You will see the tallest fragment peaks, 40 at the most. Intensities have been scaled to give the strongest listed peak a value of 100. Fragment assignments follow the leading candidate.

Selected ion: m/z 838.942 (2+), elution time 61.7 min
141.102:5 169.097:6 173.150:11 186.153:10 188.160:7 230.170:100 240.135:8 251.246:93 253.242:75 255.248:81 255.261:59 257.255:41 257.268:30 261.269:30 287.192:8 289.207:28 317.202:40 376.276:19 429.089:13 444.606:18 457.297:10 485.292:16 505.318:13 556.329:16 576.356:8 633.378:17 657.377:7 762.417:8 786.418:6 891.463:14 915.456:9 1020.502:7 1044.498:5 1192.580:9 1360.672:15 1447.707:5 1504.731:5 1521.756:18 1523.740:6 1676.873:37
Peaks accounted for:
  376.28 y1 +K(+229.16)
  505.32 y2 +E
  576.36 y3 +A
  633.38 y4 +G
  762.42 y5 +E
  891.46 y6 +E
  1020.50 y7 +E
  1192.58 y9 +AT
  1360.67 y11 +PA
  317.20 b1 +(+229.16)-S
  485.29 b3 +PA
  556.33 b4 +A
  657.38 b5 +T
  786.42 b6 +E
  915.46 b7 +E
  1044.50 b8 +E
  289.21 a1
  457.30 a3
  1676.87 prec
  240.14 internal PAA
  230.17 whole tag
Matches:
  (+229.16)-SPAATEEEGAEK(+229.16) [very strong]
Modified residues: a TMT 6/10/11-plex tag on the N-terminus and a TMT 6/10/11-plex tag on K12
Formula: C65[13C]8H119N15[15N]2O27
Matched intensity: 43%
Backbone bonds with an ion: 10 of 11
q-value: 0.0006
From protein: S100 calcium binding protein U (A0A3Q2EBL7)
Neutral mass: 1675.869 Da
Order not fixed by the main ion series: P2-A3

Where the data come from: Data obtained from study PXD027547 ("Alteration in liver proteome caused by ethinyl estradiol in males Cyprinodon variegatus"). The sample comes from Cyprinodon variegatus. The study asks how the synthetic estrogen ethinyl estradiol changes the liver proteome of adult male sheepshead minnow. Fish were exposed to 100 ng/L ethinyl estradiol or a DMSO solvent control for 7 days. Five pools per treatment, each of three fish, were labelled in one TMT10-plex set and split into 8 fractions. Proteolysis: trypsin. Measured on LTQ Orbitrap Elite.